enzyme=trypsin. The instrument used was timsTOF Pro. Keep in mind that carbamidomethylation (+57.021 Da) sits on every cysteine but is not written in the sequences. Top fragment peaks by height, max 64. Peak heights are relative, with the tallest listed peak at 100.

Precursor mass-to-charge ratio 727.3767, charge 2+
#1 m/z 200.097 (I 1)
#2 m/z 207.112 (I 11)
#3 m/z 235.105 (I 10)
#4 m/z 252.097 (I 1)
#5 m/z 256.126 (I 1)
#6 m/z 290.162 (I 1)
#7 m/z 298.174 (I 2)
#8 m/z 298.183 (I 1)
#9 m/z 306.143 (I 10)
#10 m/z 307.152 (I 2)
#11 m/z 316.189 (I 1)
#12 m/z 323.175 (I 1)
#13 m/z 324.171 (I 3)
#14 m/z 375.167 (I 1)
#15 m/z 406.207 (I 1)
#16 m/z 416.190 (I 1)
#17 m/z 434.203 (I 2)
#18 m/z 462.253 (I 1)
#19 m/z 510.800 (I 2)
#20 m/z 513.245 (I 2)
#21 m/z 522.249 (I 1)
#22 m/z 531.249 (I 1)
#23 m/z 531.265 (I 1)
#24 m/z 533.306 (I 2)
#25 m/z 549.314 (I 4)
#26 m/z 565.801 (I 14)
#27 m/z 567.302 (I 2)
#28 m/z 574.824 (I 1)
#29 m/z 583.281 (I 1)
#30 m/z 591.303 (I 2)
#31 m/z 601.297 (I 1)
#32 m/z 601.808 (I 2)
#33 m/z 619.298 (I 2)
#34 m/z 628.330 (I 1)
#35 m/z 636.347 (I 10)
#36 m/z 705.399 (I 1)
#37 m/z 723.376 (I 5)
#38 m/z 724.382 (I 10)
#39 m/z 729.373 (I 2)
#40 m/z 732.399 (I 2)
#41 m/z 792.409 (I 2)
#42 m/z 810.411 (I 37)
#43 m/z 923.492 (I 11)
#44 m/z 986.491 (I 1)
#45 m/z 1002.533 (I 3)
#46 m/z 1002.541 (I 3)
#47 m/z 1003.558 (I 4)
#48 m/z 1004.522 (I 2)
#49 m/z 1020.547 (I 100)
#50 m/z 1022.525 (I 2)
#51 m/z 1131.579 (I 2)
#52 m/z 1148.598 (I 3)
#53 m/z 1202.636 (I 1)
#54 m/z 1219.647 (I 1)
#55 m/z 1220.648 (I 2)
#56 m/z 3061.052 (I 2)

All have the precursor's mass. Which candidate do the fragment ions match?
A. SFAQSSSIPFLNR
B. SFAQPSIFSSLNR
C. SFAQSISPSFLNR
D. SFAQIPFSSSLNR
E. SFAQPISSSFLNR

(E)
In terms of matched b and y ions, the counts are 7 for A, 10 for B, 8 for C, 7 for D and 13 for E.

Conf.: very high
Fragment annotation: 207.112 a2 | 235.105 b2 | 298.174 int. PIS | 306.143 b3 | 406.207 a4 | 416.190 b4-H2O | 434.203 b4 | 462.253 y8(2+) | 513.245 b5-H2O | 531.249 b5 | 549.314 y4 | 565.801 y10-H2O(2+) | 601.808 y11-NH3(2+) | 636.347 y5 | 723.376 y6 | 792.409 y7-H2O | 810.411 y7 | 923.492 y8 | 1002.533 y9-H2O | 1020.547 y9 | 1131.579 y10-NH3 | 1148.598 y10 | 1219.647 y11